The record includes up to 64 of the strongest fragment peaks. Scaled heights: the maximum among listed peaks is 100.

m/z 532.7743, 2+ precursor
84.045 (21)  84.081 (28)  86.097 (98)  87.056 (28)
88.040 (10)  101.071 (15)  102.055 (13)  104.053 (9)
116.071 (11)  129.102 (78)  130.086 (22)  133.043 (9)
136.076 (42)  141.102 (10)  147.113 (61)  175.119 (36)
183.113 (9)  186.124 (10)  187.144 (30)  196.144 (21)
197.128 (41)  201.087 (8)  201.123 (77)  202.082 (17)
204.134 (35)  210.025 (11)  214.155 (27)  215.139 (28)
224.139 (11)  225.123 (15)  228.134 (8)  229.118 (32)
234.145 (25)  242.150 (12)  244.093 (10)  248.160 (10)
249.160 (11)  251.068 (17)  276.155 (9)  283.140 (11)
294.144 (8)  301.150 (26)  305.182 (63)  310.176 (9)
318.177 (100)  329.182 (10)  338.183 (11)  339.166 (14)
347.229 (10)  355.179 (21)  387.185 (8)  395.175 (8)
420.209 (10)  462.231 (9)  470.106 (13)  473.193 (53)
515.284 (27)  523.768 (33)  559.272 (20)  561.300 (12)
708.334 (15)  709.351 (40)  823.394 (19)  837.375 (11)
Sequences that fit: {"QLNPNTSYK": 0.95}
Calculated mass: 1063.5298 Da
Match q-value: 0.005
From protein: Uncharacterized protein (PLOB_00015154, A0ABN8R4R2)
Taxon: Porites lobata
Precursor neutral mass: 1063.534 Da
Fragment ions:
- imm. Q-NH3, 84.045
- imm. K-NH3, 84.081
- imm. L/I, 86.097
- imm. N, 87.056
- a1, 101.071
- y1-H2O, 129.102
- y1-NH3, 130.086
- imm. Y, 136.076
- y1, 147.113
- a2, 214.155
- b2-H2O, 224.139
- b2-NH3, 225.123
- b2, 242.150
- y2, 310.176
- b3-H2O, 338.183
- b3-NH3, 339.166
- y6++, 355.179
- parent-H2O++, 523.768
- y6, 709.351
- y7, 823.394

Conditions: Species of origin: Porites lobata. Experimental condition: material: coral fragment; extract: host S9 post-mitochondrial protein fraction, tryptic digest. The proteins were cleaved with trypsin. Measured on Q Exactive (HCD).